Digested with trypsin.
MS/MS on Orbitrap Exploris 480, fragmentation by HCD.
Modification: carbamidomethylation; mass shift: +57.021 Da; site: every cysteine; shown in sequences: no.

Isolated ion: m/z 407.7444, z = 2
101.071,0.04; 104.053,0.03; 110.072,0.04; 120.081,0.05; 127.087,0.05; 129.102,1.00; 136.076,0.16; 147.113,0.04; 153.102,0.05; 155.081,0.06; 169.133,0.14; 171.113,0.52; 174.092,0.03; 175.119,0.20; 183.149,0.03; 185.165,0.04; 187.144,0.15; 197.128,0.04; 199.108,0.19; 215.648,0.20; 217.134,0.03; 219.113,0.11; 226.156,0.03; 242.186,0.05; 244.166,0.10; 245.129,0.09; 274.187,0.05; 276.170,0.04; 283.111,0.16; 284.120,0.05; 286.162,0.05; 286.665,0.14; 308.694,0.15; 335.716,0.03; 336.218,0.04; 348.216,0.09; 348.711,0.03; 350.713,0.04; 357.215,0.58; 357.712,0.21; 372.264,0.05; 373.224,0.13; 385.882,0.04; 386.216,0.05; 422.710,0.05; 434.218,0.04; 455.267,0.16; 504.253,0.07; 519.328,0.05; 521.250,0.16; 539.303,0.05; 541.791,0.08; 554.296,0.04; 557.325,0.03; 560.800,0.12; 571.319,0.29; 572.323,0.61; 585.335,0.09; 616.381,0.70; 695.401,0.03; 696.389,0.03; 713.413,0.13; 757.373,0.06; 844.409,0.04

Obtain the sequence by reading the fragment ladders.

Neutral mass 813.474 Da (precursor m/z 407.7444, 2+).

The y series goes from the C-terminus, and its starting value is water plus a proton (19.018):
y1 147.113: +128.095 = K
y2 244.166: +97.053 = P
y3 372.264: +128.098 = K
y4 519.328: +147.064 = F
y5 616.381: +97.053 = P
Last y ion to whole peptide (MH+): 198.10 = a gap that could be P + T

The b series is read from the N-terminus and starts from a proton (1.007):
b2 199.108: +198.101 = a gap that could be P + T
b ion 571.319: +372.211 = residues left unassigned
Taking water and the last b ion from MH+ leaves 225.15 = a gap that could be K + P

These steps get as far as {198.101}PFKPK, leaving the gaps open.

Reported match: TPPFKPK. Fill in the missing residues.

TP weighs 198.100, for the gap of 198.101.
The peptide's calculated mass is 813.475 Da.

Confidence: near certain
Ion assignments: 120.08 imm F, 129.10 y1-H2O, 147.11 y1, 171.11 a2, 199.11 b2, 226.16 y2-H2O, 244.17 y2, 286.16 b5^2, 308.69 y5^2, 348.71 y6-NH3^2, 372.26 y3, 373.22 int PFK, 519.33 y4, 554.30 b5-NH3, 571.32 b5, 616.38 y5